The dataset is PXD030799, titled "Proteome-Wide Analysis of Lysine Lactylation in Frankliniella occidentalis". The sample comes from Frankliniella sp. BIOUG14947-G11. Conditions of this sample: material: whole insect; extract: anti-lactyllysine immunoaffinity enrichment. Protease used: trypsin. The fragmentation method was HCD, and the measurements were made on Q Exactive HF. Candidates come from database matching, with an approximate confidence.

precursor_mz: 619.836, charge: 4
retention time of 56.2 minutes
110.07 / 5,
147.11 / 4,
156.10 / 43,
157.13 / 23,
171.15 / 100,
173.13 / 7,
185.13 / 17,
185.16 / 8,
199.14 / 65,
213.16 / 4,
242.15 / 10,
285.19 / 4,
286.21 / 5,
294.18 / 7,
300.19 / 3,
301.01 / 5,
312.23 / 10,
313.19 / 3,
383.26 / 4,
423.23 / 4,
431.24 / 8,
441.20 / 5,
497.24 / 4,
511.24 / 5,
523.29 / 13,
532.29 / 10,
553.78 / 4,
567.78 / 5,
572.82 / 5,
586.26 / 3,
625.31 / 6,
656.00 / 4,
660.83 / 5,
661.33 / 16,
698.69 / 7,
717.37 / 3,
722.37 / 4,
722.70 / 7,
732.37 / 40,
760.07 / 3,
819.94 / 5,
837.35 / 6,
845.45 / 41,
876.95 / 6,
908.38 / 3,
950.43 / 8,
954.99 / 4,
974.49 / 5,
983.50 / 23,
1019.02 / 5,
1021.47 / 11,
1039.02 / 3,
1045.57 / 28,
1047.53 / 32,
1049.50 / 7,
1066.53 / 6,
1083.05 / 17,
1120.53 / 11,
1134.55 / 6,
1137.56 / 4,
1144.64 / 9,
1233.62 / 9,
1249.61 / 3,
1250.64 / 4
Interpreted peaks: {"y1 +K": 147.11, "y2 +F": 294.18, "y3 +H": 431.24, "y4 +T": 532.29, "y5 +E": 661.33, "y6 +A": 732.37, "y7 +L": 845.45, "y7 2+": 423.23, "y8 +K[Lactyl]": 1045.57, "y8 2+": 523.29, "y9 +V": 1144.64, "y9 2+": 572.82, "y14 2+": 876.95, "y16 2+ +GV": 954.99, "y17 2+ +G": 983.50, "y17 3+": 656.00, "y18 2+ +A": 1019.02, "y19 2+ +G": 1047.53, "y19 3+": 698.69, "y20 2+ +A": 1083.05, "y20 3+": 722.37, "y21 3+ +L": 760.07, "b2 +VV": 199.14, "b3 +L": 312.23, "b4 +A": 383.26, "y19-NH3 2+": 1039.02, "a2": 171.15, "int(LA-CO)": 157.13, "int(LA)": 185.13, "int(VL-CO)": 185.16, "int(VL)": 213.16, "int(LAG)": 242.15, "int(VK[Lactyl])": 300.19, "int(LAGA)": 313.19, "imm. H": 110.07, "y20 3+ isotope": 722.70}
Candidate peptides:
1. VVLAGAGGVDHNELVK[Lactyl]LAETHFK (0.90)
Chemical formula: C111H178N30O34
Backbone bonds with an ion: 16 of 22
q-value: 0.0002
Source protein: Mitochondrial-processing peptidase subunit beta (LOC113203431, A0A9C6U1P3)
Position in protein: 226-248